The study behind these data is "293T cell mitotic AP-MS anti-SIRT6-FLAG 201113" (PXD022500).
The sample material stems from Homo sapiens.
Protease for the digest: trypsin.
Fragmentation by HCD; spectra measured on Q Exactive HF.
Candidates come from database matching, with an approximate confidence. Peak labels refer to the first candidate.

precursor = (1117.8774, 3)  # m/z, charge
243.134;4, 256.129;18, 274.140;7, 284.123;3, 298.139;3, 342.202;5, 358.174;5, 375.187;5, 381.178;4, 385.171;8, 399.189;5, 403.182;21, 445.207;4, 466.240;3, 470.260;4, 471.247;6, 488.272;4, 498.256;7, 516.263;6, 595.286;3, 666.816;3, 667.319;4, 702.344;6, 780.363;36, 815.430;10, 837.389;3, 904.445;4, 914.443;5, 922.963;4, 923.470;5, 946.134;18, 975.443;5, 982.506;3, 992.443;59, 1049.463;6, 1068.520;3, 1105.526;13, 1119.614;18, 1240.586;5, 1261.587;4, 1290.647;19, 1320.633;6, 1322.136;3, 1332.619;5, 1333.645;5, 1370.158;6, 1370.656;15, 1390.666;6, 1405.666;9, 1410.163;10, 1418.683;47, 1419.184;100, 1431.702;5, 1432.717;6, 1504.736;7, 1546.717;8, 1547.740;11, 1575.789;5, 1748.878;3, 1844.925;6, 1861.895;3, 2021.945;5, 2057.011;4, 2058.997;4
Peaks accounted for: y3+ = 466.240, y4+ = 595.286, y6+ = 780.363, y8+ = 992.443, y9+ = 1105.526, y10+ = 1290.647, y11+ = 1405.666, y12+ = 1504.736, y13+ = 1575.789, y16+ = 1861.895, y17+ = 2021.945, y24++ = 1370.158, y25++ = 1418.683, b3+ = 274.140, b4+ = 403.182, b5+ = 516.263, b15+ = 1547.740, y25-NH3++ = 1410.163, b3-H2O+ = 256.129, b4-H2O+ = 385.171, b5-H2O+ = 498.256, b26-NH3++ = 1370.656, a4+ = 375.187, a5+ = 488.272, int(EL) = 243.134, int(VEL) = 342.202, int(PPY) = 358.174, int(PPYS) = 445.207, y25++ iso1 = 1419.184
Best hit: SSVELPPYSGTVLC(+57.02)GTQAVDK(+57.02)LPDGQEYQR [75%]
Precursor neutral mass: 3350.610 Da